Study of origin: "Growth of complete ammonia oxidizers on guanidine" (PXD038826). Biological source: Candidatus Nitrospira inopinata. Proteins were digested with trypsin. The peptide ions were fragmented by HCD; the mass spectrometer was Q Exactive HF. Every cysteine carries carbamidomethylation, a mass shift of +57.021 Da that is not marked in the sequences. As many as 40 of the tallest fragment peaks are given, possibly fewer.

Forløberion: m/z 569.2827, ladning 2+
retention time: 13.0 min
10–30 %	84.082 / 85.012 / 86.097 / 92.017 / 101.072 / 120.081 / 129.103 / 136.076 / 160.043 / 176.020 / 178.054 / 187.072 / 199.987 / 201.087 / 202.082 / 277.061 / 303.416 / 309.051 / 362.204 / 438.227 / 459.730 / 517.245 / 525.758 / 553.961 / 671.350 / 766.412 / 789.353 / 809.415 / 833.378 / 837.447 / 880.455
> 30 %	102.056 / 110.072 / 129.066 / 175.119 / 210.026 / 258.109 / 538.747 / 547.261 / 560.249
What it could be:
1) AGEAFEK[Carbamyl]SQK: 0.40
2) other: 0.60
Peak labels: 258.11 b3; 129.07 b2; 102.06 Imm-E; 362.20 y3; 129.10 y1-H2O; 101.07 a2; 84.08 Imm-K-NH3; 809.42 y6; 120.08 Imm-F; 880.46 y7